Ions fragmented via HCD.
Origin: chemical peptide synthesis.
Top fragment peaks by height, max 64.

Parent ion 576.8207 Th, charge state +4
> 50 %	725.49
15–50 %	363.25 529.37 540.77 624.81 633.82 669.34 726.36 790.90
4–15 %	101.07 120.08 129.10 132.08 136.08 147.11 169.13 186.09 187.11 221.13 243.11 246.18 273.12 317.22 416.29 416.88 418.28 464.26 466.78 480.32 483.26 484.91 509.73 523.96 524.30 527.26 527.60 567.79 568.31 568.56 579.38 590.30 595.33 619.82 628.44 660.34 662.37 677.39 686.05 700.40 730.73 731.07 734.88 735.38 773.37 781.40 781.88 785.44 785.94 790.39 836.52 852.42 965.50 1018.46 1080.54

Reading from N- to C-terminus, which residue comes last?
Lysine (K).

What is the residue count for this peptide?
Its length is 21 residues.

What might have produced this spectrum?
- FKDKDFALDVSANQPVLVAVK	high, 99%

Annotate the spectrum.
101.07 -> Q immonium, 120.08 -> F immonium, 129.10 -> y1-H2O+, 147.11 -> y1+, 186.09 -> int. AN, 187.11 -> int. VS, 243.11 -> int. NQ, 246.18 -> y2+, 273.12 -> int. SAN, 317.22 -> y3+, 363.25 -> y7++, 416.29 -> y4+, 480.32 -> int. PVLVA, 483.26 -> b8++, 527.26 -> b14+++, 527.60 -> b14+++ 13C, 529.37 -> y5+, 540.77 -> b9++, 579.38 -> int. PVLVAV, 590.30 -> b10++, 624.81 -> b11-H2O++, 628.44 -> y6+, 633.82 -> b11++, 660.34 -> b12-H2O++, 669.34 -> b12++, 725.49 -> y7+, 726.36 -> b13++, 781.88 -> b14-NH3++, 790.39 -> b14++, 790.90 -> b14++ 13C, 836.52 -> y8-NH3+, 852.42 -> b7+, 965.50 -> b8+, 1080.54 -> b9+

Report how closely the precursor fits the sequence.
The theoretical value, m/z 576.8204, yields a relative error of +0.5 ppm.